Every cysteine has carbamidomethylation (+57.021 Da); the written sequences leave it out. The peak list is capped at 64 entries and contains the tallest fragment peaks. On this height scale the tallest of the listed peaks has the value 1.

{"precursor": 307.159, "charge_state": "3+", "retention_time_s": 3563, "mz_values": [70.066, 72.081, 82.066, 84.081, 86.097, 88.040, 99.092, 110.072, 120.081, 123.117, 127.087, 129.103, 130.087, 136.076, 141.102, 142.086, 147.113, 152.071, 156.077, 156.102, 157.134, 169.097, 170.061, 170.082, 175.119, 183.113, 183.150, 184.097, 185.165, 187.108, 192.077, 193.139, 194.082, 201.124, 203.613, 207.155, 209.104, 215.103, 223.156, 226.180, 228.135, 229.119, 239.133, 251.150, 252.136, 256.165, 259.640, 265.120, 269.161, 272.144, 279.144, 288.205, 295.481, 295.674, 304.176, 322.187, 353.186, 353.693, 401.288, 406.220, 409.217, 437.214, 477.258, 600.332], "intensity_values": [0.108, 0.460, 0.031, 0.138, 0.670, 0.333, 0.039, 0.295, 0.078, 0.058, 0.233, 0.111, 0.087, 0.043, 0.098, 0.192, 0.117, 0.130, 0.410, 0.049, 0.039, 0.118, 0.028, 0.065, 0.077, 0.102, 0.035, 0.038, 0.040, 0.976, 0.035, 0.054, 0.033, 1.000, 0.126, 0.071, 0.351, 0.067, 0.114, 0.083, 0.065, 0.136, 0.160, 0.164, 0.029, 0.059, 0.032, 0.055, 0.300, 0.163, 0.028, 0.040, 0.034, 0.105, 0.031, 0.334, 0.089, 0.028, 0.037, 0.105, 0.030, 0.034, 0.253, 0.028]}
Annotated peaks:
156.077 y1
269.161 y2
406.220 y3
203.613 y3^2
477.258 y4
239.133 y4^2
295.674 y5^2
353.186 y6^2
215.103 b2
251.150 y2-H2O
88.040 a1
187.108 a2
201.124 internal DL-CO
209.104 internal AH
229.119 internal DL
322.187 internal LAH
437.214 internal DLAH
72.081 V immonium
86.097 L/I immonium
110.072 H immonium
Interpretation: DVDLAHIH
How sure: very high, 99%
Next best: nothing close
Share of listed intensity explained: 67%
Bonds covered: 6 of 7
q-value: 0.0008
Protein: Stress-induced protein 1 (sip-1, Q20363)
Location: 104-111
Species: Caenorhabditis elegans
Termini: one end was not made by the enzyme

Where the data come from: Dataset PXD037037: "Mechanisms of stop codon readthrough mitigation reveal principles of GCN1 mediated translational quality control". The study covers Caenorhabditis elegans and Homo sapiens. The protein sample was treated with trypsin for digestion. MS instrument: Q Exactive HF | fragmentation: HCD.